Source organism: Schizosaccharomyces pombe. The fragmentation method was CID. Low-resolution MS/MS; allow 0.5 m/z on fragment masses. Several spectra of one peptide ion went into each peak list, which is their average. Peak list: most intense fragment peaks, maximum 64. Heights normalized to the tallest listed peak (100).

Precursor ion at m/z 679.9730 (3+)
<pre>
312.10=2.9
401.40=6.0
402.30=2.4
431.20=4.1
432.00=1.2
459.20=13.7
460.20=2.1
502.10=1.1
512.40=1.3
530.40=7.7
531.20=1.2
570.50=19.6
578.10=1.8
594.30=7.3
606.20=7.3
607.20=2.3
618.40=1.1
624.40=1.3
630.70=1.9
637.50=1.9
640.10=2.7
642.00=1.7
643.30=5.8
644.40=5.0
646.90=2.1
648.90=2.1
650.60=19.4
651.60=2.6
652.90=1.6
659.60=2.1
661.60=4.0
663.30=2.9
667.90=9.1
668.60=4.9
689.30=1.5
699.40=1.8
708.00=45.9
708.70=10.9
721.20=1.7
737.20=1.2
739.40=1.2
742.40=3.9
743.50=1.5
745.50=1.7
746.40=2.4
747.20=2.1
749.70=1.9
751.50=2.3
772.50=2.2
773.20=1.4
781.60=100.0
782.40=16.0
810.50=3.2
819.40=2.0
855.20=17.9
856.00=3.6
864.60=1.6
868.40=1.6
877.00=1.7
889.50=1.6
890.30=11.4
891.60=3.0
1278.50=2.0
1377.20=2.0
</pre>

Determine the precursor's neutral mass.
Result 2036.897 Da; calc: (m/z − 1.00728) × 3.

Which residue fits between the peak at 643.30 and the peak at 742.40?
They sit 99.10 apart, and that matches valine (V) (residue mass 99.07).

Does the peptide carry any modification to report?
Yes, the peptide has carbamidomethylation on C7 and oxidation on M10.

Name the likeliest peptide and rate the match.
EEAFFDC[Carbamidomethyl]HLM[Oxidation]VIEPER
Match confidence: 0.99

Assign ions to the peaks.
mz,ion
312.10,b3-H2O
401.40,y3
459.20,b4-H2O
460.20,b4-H2O 13C
530.40,y4
570.50,y9++ or y13+++
643.30,y5
648.90,b10++
650.60,y10++
708.00,y11++
742.40,y6
743.50,y6 13C
772.50,y12-H2O++
781.60,y12++
810.50,b13-H2O++
855.20,y13++
890.30,y14++
1278.50,b10-H2O

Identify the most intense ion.
The signal at m/z 781.60 is annotated y12++: the last 12 residues (FDCHLMVIEPER), charge 2+.